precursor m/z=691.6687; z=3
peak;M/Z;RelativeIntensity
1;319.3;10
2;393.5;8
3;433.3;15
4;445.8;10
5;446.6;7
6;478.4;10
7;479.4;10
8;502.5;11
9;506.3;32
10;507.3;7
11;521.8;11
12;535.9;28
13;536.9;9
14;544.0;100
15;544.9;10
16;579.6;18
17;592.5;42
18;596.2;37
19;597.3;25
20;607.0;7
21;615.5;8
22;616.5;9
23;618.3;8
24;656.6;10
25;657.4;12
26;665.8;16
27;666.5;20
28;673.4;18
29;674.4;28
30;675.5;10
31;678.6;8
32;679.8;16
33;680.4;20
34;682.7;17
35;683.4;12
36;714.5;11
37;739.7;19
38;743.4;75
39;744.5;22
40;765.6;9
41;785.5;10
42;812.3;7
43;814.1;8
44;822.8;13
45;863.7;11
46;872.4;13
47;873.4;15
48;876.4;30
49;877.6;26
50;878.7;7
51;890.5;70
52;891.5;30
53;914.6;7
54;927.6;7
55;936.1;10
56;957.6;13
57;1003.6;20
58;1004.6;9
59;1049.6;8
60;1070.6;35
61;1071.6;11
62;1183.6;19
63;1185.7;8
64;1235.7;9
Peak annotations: 319.3 [y3 +DGK], 433.3 [y4 +N], 596.2 [y5 +Y], 743.4 [y6 +F], 890.5 [y7 +F], 445.8 [y7²⁺], 1003.6 [y8 +L], 502.5 [y8²⁺], 616.5 [y10²⁺ +DI], 680.4 [y12²⁺ +AG], 765.6 [y14²⁺ +AV], 936.1 [y17²⁺ +QVN], 615.5 [b6], 714.5 [b7 +V], 785.5 [b8 +A], 957.6 [b10 +GD], 1070.6 [b11 +I], 535.9 [b11²⁺], 1183.6 [b12 +L], 592.5 [b12²⁺], 739.7 [b14²⁺ +FF], 872.4 [y7-H2O or y16²⁺], 744.5 [y6 M+1], 891.5 [y7 M+1], 1004.6 [y8 M+1], 1071.6 [b11 M+1]
Peptide: DSQVNAVAGDILFFYNDGK
Reliability: 99%
Mods: none; Chemical formula: C93H137N23O31; Theoretical neutral mass: 2071.9851 Da; Precursor mass error: -0.4 ppm; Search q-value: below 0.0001

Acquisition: Species listed for the study: Bathymodiolus thermophilus and Bathymodiolus azoricus. Sample conditions: material: gill tissue. The digest was prepared with trypsin. Low-resolution MS/MS; allow 0.5 m/z on fragment masses.